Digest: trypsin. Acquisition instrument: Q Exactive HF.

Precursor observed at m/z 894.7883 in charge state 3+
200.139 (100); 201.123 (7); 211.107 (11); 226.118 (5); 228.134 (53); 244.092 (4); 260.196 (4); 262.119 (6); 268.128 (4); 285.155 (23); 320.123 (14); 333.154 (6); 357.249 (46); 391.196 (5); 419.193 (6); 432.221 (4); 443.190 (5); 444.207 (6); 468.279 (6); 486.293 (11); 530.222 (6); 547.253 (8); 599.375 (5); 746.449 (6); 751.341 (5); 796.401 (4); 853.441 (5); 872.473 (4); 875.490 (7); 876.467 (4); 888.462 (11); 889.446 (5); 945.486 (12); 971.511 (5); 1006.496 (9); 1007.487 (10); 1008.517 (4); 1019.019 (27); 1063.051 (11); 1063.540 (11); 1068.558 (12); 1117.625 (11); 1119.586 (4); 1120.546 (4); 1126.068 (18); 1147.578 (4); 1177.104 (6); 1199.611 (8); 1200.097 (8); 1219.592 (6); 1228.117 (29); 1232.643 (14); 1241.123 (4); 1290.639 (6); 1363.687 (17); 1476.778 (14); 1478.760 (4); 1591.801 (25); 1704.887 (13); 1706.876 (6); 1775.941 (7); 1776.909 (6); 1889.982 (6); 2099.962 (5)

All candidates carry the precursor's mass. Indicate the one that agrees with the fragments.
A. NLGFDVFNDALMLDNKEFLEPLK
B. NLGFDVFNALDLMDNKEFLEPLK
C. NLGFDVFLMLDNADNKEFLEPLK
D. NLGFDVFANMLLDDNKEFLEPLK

NLGFDVFNALDLMDNKEFLEPLK, labeled B. Tally of matched b and y ions: 22 for A, 26 for B, 20 for C and 20 for D.

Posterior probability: 0.99
Fragment assignments: a2 = 200.139, b2-NH3 = 211.107, b2 = 228.134, y2 = 260.196, internal FN = 262.119, b3-NH3 = 268.128, b3 = 285.155, internal GFD = 320.123, internal FNA = 333.154, y3 = 357.249, internal GFDV = 419.193, b4 = 432.221, y4-H2O = 468.279, y4 = 486.293, b5-NH3 = 530.222, b5 = 547.253, y5 = 599.375, y6 = 746.449, y13^2+ = 796.401, y7 = 875.490, y15^2+ = 888.462, y16^2+ = 945.486, y17^2+ = 1019.019, y18^2+ = 1068.558, y9 = 1117.625, y19^2+ = 1126.068, y20^2+ = 1199.611, y21-NH3^2+ = 1219.592, y21^2+ = 1228.117, y10 = 1232.643, y11 = 1363.687, y12 = 1476.778, y13 = 1591.801, y14 = 1704.887, y15 = 1775.941, y16 = 1889.982